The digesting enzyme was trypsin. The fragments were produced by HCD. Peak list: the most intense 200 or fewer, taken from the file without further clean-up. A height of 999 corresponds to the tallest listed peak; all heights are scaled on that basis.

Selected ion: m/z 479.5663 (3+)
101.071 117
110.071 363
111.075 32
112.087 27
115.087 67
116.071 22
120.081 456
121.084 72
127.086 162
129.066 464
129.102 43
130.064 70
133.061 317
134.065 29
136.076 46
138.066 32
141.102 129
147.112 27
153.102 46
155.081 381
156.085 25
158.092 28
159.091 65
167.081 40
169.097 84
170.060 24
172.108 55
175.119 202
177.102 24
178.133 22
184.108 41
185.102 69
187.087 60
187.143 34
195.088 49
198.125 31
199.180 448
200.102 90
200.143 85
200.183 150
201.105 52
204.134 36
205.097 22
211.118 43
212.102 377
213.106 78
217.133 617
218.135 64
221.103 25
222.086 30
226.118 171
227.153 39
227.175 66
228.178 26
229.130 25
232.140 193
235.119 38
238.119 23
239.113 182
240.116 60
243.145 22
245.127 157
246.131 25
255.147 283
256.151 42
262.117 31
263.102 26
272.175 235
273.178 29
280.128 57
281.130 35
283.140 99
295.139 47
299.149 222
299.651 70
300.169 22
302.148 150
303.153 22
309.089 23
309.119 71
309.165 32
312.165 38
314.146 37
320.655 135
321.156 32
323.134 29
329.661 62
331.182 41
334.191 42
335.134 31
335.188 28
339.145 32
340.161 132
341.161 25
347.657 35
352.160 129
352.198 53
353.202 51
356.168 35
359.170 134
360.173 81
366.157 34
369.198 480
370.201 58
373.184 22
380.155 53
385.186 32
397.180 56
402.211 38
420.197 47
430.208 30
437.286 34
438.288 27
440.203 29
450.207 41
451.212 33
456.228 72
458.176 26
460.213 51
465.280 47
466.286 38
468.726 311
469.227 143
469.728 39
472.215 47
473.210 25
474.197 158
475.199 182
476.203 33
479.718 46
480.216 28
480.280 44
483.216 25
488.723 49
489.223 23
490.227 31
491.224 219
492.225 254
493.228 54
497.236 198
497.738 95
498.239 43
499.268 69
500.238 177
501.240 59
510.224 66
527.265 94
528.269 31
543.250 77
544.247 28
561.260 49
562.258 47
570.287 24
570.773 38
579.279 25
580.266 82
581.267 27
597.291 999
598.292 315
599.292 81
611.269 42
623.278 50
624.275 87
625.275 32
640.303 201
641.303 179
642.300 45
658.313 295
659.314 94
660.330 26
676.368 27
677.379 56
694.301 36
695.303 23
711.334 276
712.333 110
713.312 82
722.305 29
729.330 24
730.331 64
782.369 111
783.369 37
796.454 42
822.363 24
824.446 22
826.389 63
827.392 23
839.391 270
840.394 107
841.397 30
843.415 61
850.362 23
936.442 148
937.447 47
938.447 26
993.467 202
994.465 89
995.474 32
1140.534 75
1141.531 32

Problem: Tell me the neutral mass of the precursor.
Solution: 1435.677 Da, where the mass equals 3 times (m/z − 1.00728).

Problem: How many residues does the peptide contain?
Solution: Number of residues: 15.

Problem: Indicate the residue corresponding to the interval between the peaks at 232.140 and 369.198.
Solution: They sit 137.058 apart, and that matches histidine (H) (residue mass 137.059).

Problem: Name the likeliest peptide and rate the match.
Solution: AGAPFGPGANPMHGR [almost certain, 99%]

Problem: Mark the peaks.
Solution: a2 = 101.071, imm H = 110.071, imm H 13C = 111.075, imm R-NH3 = 112.087, imm F = 120.081, imm F 13C = 121.084, GP-CO internal = 127.086, b2 = 129.066, AP-CO internal = 141.102, GP internal = 155.081, GP internal 13C = 156.085, y1-NH3 = 158.092, AP internal = 169.097, a3 = 172.108, y1 = 175.119, FG-CO internal = 177.102, NP-CO internal = 184.108, y3²⁺ = 185.102, HG internal = 195.088, b3 = 200.102, FG internal = 205.097, NP internal = 212.102, NP internal 13C = 213.106, PF-CO internal = 217.133, PF-CO internal 13C = 218.135, GAP internal = 226.118, y2 = 232.140, PF internal = 245.127, PF internal 13C = 246.131, ANP internal = 283.140, y5²⁺ = 299.149, y5²⁺ 13C = 299.651, PFG internal = 302.148, PFG internal 13C = 303.153, PGAN internal = 340.161, PGAN internal 13C = 341.161, y6-NH3²⁺ = 347.657, y6²⁺ = 356.168, FGPG internal = 359.170, PMH internal = 366.157, y3 = 369.198, y3 13C = 370.201, GAPF internal = 373.184, y8²⁺ = 420.197, y9-NH3²⁺ = 460.213, y9²⁺ = 468.726, y9²⁺ 13C = 469.227, y9²⁺ 13C2 = 469.728, y4-NH3 = 483.216, y10-NH3²⁺ = 488.723, y10-NH3²⁺ 13C = 489.223, y10²⁺ = 497.236, y10²⁺ 13C = 497.738, y10²⁺ 13C2 = 498.239, y4 = 500.238, y4 13C = 501.240, y11²⁺ = 570.773, y5-NH3 = 580.266, y5-NH3 13C = 581.267, y5 = 597.291, y5 13C = 598.292, y5 13C2 = 599.292, b14-NH3²⁺ = 623.278, y6-NH3 = 694.301, y6-NH3 13C = 695.303, y6 = 711.334, y6 13C = 712.333, y7 = 782.369, y7 13C = 783.369, y8-NH3 = 822.363, y8 = 839.391, y8 13C = 840.394, y8 13C2 = 841.397, y9 = 936.442, y9 13C = 937.447, y9 13C2 = 938.447, y10 = 993.467, y10 13C = 994.465, y10 13C2 = 995.474, y11 = 1140.534, y11 13C = 1141.531

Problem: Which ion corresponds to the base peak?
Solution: The m/z 597.291 peak is y5, meaning the last 5 residues (PMHGR), charge 1+.

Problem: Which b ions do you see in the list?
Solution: b2 and b3.

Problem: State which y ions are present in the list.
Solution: y1, y2, y3, y4, y5, y6, y7, y8, y9, y10 and y11.